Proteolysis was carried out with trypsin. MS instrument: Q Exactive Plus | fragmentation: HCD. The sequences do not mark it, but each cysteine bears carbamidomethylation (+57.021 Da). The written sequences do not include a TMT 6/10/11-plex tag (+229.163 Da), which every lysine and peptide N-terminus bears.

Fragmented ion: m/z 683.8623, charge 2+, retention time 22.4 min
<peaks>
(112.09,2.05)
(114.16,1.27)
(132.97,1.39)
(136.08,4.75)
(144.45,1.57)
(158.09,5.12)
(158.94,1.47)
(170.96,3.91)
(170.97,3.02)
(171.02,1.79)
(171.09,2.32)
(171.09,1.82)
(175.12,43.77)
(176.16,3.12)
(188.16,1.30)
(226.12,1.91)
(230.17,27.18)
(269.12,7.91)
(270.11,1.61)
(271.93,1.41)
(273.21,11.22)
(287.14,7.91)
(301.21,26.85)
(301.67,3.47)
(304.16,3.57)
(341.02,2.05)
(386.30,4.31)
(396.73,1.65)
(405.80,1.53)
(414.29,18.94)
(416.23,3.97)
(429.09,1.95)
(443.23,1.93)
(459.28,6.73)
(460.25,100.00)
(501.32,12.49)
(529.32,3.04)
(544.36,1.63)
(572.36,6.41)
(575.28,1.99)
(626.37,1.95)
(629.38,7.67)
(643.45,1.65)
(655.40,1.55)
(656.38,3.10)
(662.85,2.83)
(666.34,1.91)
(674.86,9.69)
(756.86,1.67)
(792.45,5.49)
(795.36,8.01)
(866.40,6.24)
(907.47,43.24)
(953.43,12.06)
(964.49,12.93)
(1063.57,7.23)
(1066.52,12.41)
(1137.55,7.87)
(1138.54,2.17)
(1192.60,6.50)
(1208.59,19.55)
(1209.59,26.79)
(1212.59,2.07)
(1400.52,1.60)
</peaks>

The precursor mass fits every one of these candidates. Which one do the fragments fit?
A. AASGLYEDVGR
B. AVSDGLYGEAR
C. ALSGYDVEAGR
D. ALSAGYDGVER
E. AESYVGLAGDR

Option D.

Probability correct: 99%
Annotation: {"imm(R-NH3)": 112.09, "imm(Y)": 136.08, "y1-NH3": 158.09, "y1": 175.12, "intact tag": 230.17, "a1": 273.21, "y2-NH3": 287.14, "b1": 301.21, "y2": 304.16, "a2": 386.30, "b2": 414.29, "y4-NH3": 443.23, "y4": 460.25, "b3": 501.32, "a4": 544.36, "b4": 572.36, "y5": 575.28, "b5": 629.38, "parent-H2O++": 674.86, "b6": 792.45, "y7": 795.36, "y8": 866.40, "b7": 907.47, "y9": 953.43, "b8": 964.49, "b9": 1063.57, "y10": 1066.52, "b10": 1192.60}